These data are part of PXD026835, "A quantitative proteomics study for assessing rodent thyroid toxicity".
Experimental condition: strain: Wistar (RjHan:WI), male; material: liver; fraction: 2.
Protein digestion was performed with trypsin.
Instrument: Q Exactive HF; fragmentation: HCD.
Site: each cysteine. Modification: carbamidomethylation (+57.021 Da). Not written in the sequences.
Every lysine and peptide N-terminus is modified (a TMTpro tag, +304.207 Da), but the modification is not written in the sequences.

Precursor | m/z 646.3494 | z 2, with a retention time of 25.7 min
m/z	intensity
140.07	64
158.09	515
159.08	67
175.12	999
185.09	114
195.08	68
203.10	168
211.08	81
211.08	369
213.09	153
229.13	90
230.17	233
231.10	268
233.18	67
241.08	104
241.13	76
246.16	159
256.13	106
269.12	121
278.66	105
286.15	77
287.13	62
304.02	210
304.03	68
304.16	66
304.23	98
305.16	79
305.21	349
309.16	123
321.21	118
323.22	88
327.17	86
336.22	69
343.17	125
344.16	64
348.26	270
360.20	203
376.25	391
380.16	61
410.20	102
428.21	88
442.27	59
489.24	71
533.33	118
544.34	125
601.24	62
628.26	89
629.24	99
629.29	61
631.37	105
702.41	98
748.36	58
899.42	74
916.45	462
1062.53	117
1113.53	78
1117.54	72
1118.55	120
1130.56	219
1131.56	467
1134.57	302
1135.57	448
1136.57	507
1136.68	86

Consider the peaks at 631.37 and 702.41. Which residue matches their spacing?
Gap 71.04: alanine (A), residue mass 71.04.

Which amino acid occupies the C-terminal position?
R, arginine.

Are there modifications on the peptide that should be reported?
No reportable modification.

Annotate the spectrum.
175.12 → y1 +R
246.16 → y2 +A
360.20 → y3 +N
489.24 → y4 +E
748.36 → y7 +SAT
410.20 → y8^2+ +A
916.45 → y9 +P
376.25 → b1 +A
544.34 → b3 +PA
631.37 → b4 +S
702.41 → b5 +A
158.09 → y1-NH3
229.13 → y2-NH3
343.17 → y3-NH3
287.13 → y5-NH3^2+
899.42 → y9-NH3
348.26 → a1
256.13 → int(PAS)
327.17 → int(PASA)
428.21 → int(PASAT)
305.21 → tag ion

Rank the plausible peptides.
APASATENAR
Match probability: 99%

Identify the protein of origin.
Echinoderm microtubule-associated protein-like 4 (Eml4, A0A0G2K2Z0), residues 895 to 904.

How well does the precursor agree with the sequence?
-0.8 ppm, based on a calculated m/z of 646.3499.

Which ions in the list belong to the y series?
y1, y2, y3, y4, y7, y8 and y9.